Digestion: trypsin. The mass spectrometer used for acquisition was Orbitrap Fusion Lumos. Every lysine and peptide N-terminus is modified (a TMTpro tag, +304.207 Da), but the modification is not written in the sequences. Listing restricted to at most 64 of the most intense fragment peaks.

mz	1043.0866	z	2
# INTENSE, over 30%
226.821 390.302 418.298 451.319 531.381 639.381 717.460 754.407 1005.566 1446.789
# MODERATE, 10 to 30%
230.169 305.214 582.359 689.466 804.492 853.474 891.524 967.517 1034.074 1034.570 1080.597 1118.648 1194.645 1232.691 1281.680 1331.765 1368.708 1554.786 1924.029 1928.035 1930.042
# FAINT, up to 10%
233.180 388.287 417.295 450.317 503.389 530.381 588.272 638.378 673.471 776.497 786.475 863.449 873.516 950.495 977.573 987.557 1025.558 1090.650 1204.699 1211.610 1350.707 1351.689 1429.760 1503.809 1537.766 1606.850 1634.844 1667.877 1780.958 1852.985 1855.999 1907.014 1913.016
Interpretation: LLWSSNLNVDGMK [99%]
Modifications: only the fixed ones; Chemical formula: C81[13C]14H155N19[15N]4O26S; Precursor error: +0.1 ppm; Backbone bonds with an ion: 12 of 12; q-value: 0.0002; Order not shown by the fragments: none
Peaks accounted for: intact tag 305.214 | a1 390.302 | b1 418.298 | y1 451.319 | a2 503.389 | b2 531.381 | y2 582.359 | y3 639.381 | a3 689.466 | b3 717.460 | y4 754.407 | a4 776.497 | b4-H2O 786.475 | b4 804.492 | y5 853.474 | b5-H2O 873.516 | b5 891.524 | y6-NH3 950.495 | y6 967.517 | a6 977.573 | b6-H2O 987.557 | b6 1005.566 | prec-H2O++ 1034.074 | prec-NH3++ 1034.570 | y7 1080.597 | a7 1090.650 | b7 1118.648 | y8 1194.645 | a8 1204.699 | b8 1232.691 | y9 1281.680 | b9 1331.765 | y10-H2O 1350.707 | y10-NH3 1351.689 | y10 1368.708 | b10-NH3 1429.760 | b10 1446.789 | b11 1503.809 | y11-NH3 1537.766 | y11 1554.786 | a12 1606.850 | b12 1634.844 | y12 1667.877